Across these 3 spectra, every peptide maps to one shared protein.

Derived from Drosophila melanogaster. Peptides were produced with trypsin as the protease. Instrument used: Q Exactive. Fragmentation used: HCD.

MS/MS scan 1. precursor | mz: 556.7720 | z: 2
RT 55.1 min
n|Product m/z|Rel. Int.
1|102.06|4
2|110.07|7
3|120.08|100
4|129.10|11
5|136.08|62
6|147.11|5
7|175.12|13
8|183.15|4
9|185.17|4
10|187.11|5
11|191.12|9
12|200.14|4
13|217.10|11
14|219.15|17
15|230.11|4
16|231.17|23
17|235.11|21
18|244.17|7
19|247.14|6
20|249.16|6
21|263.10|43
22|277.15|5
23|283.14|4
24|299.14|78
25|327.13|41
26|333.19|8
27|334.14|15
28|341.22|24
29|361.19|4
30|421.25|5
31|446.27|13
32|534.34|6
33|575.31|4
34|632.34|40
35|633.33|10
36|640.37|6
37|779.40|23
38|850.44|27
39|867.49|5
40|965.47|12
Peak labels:
175.12,y1
333.19,y3
446.27,y4
575.31,y5
632.34,y6
779.40,y7
850.44,y8
965.47,y9
263.10,b2
334.14,b3
235.11,a2
102.06,E immonium
120.08,F immonium
Call: FDAFGEIGTR
Match confidence: near certain

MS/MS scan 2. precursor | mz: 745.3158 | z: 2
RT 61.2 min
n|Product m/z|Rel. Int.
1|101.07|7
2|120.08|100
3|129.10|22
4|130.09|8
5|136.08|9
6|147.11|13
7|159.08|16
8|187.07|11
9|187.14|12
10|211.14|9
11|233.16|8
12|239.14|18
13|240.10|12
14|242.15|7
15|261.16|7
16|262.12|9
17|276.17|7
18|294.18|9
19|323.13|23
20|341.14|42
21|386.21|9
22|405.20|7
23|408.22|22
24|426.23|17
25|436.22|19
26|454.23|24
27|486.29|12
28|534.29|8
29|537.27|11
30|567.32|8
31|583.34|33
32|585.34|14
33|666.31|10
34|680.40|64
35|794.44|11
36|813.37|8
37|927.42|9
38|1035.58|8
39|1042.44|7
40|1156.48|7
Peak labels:
147.11,y1
294.18,y2
537.27,y4
666.31,y5
813.37,y6
927.42,y7
1042.44,y8
1156.48,y9
187.07,b2
129.10,y1-18
130.09,y1-17
159.08,a2
101.07,Q immonium
120.08,F immonium
Call: DAFNDNFEDQFK
Match confidence: near certain

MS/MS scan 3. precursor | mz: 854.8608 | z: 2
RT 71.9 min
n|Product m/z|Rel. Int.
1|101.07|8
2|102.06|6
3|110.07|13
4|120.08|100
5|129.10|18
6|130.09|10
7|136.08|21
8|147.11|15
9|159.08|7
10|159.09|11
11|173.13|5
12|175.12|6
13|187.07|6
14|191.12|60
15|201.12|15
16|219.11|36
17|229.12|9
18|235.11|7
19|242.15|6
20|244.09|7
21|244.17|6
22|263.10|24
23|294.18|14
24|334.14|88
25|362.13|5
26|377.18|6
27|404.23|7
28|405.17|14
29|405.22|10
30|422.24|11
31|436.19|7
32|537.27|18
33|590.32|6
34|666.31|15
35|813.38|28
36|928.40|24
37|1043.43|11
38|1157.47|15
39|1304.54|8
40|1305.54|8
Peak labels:
147.11,y1
294.18,y2
422.24,y3
537.27,y4
666.31,y5
813.38,y6
928.40,y7
1157.47,y9
1304.54,y10
219.11,b2
334.14,b3
405.17,b4
129.10,y1-18
130.09,y1-17
404.23,y3-18
405.22,y3-17
191.12,a2
377.18,a4
159.08,DA-28 internal
187.07,DA internal
235.11,FD-28 internal
244.09,DQ internal
263.10,FD internal
101.07,Q immonium
102.06,E immonium
120.08,F immonium
1305.54,y10 13C
Call: AFDAFNDN(deam)FEDQFK
Match confidence: near certain

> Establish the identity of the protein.
Epidermal growth factor receptor pathway substrate clone 15, isoform A (Eps-15, Q9W111).

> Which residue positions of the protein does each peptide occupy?
FDAFGEIGTR (957-966), AFDAFNDNFEDQFK (1162-1175), DAFNDNFEDQFK (1164-1175).

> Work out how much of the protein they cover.
Covered residues: 24/1253 (2%).